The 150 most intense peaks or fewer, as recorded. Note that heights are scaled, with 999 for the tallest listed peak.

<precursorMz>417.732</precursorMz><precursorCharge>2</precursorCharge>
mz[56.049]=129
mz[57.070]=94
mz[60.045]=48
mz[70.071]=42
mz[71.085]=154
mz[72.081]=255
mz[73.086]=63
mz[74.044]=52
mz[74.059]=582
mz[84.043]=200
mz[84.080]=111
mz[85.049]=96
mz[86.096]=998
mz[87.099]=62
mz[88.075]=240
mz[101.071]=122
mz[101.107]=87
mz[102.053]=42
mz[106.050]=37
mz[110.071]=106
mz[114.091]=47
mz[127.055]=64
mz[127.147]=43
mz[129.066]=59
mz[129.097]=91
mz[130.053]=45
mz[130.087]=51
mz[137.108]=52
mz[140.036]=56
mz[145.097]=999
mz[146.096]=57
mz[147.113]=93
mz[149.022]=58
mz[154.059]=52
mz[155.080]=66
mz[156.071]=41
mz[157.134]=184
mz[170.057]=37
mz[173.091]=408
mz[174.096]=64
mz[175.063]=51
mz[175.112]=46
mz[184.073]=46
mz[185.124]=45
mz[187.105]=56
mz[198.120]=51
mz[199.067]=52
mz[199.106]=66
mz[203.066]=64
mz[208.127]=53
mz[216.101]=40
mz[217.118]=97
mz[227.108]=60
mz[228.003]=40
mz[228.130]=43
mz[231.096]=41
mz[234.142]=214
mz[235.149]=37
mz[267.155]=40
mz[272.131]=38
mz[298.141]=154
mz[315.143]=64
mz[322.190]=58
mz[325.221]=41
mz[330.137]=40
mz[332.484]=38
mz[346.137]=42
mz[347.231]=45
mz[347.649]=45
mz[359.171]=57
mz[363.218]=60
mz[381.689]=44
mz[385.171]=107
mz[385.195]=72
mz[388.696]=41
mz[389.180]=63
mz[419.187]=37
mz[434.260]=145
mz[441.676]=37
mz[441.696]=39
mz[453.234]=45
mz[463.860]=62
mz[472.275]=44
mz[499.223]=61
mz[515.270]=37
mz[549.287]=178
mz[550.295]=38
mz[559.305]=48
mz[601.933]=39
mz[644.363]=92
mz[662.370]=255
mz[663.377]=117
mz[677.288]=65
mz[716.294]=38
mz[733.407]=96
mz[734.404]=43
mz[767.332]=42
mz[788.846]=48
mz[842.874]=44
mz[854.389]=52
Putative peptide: TGEISISK 0.65; else another sequence or form 0.35
Observed mass: 833.449 Da
Peak assignments: imm L/I at 86.096; a1 at 74.059; y2 at 234.142; imm E-H2O at 84.043; y4 at 434.260; imm K-NH3 at 84.080; y2-NH3 at 217.118; y7 at 733.407; y1 at 147.113; imm K at 101.107; imm L/I isotope at 87.099; y1-NH3 at 130.087; imm S at 60.045; y3 at 347.231; y7 isotope at 734.404

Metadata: Protease used: trypsin. MS used: 6550 iFunnel Q-TOF LC/MS.